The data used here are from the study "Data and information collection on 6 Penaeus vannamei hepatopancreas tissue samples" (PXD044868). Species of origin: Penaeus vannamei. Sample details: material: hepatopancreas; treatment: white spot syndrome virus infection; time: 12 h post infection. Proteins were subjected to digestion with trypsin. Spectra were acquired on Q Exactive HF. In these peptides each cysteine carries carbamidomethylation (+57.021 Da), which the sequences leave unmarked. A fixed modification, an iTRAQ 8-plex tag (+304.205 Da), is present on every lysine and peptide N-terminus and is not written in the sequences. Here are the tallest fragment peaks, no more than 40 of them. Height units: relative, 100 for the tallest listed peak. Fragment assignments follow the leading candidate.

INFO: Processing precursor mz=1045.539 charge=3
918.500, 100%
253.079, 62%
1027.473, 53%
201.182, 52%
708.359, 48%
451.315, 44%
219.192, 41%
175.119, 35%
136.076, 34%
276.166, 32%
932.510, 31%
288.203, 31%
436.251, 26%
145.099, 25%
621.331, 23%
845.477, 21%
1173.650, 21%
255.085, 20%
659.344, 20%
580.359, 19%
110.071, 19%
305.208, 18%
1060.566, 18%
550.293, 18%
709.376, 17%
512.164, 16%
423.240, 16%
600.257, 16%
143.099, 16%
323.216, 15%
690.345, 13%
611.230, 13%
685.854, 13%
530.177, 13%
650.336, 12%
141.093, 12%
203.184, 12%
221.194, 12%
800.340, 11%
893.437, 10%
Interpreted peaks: 451.315 (y_1 +K) | 580.359 (y_2 +E) | 845.477 (y_4 +HQ) | 423.240 (y_4^2+) | 932.510 (y_5 +S) | 1060.566 (y_6 +Q) | 1173.650 (y_7 +L) | 436.251 (b_1 +M) | 550.293 (b_2 +N) | 621.331 (b_3 +A) | 708.359 (b_4 +S) | 918.500 (b_6 +PL) | 690.345 (b_4-H2O) | 600.257 (PSNTAE internal) | 110.071 (imm. H)
Interpretation: MNASPLPSNTAEAEMLLQSHQEK
Chance of being right: 99%
Modified residues: only the fixed ones
Chemical formula: C119[13C]14H220N36[15N]2O44S2
Share of listed intensity explained: 42%
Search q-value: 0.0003
Neutral mass: 3133.595 Da